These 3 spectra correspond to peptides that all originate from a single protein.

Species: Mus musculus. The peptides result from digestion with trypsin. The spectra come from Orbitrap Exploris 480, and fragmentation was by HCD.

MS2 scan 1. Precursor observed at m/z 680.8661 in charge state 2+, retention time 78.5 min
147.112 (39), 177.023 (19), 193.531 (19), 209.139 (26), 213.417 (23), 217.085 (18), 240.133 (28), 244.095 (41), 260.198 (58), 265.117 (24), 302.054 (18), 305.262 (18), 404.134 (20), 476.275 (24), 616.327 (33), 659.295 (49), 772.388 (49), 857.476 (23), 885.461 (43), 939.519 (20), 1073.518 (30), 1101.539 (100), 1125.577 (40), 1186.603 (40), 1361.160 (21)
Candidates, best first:
#1 RQQMDLISELK (very strong)
Fragment assignments:
mz,ion
1101.539,b_9
260.198,y_2
659.295,b_5
772.388,b_6
885.461,b_7
1186.603,y_10-18
147.112,y_1
476.275,y_4

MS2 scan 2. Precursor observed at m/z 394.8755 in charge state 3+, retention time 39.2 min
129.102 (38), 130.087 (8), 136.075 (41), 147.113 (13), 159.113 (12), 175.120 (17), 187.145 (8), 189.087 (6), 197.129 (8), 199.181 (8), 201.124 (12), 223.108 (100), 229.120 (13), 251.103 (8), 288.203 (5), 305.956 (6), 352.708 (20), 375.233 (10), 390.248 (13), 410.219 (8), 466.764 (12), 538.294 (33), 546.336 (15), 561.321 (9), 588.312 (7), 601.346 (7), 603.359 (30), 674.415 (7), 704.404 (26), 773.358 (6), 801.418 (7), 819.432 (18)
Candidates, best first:
#1 SYLDTGGVSRK (very strong)
Fragment assignments:
mz,ion
223.108,a_2
136.075,imm. Y
129.102,y_1-18
603.359,y_6
704.404,y_7
352.708,y_7^2
819.432,y_8
546.336,y_5
147.113,y_1
229.120,LD internal
390.248,y_3
201.124,LD-28 internal
466.764,y_9^2
410.219,y_8^2
130.087,y_1-17
251.103,b_2
801.418,y_8-18

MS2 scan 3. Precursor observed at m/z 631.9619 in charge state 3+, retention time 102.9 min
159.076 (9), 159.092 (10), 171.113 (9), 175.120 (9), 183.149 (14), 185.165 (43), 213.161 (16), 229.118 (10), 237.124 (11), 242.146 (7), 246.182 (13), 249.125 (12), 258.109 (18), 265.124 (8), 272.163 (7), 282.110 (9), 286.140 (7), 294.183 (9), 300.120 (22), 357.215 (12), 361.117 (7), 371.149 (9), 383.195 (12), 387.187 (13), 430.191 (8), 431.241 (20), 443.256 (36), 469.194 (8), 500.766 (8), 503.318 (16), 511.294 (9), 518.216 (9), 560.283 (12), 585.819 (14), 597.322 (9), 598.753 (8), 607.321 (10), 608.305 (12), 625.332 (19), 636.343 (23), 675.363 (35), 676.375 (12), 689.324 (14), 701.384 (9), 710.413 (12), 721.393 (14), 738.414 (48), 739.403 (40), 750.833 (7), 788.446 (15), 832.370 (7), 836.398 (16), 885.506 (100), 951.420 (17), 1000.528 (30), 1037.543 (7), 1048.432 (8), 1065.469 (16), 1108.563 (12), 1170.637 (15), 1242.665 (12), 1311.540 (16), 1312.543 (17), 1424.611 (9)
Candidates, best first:
#1 VLQELDMNDFEEHFK (very strong)
Fragment assignments:
mz,ion
185.165,a_2
431.241,y_3
951.420,y_7
1312.543,y_10 iso1
1065.469,y_8
836.398,y_6
213.161,b_2
1311.540,y_10
689.324,y_5
560.283,y_4
1424.611,y_11
294.183,y_2
1048.432,y_8-17
598.753,y_9^2
832.370,y_13-18^2
361.117,DMN internal

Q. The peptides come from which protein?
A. Formin-like protein 1 (Fmnl1, Q9JL26).

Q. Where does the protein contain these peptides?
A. SYLDTGGVSRK (89-99), VLQELDMNDFEEHFK (663-677), RQQMDLISELK (1027-1037).

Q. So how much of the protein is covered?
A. covered=37; length=1094 residues; coverage=3%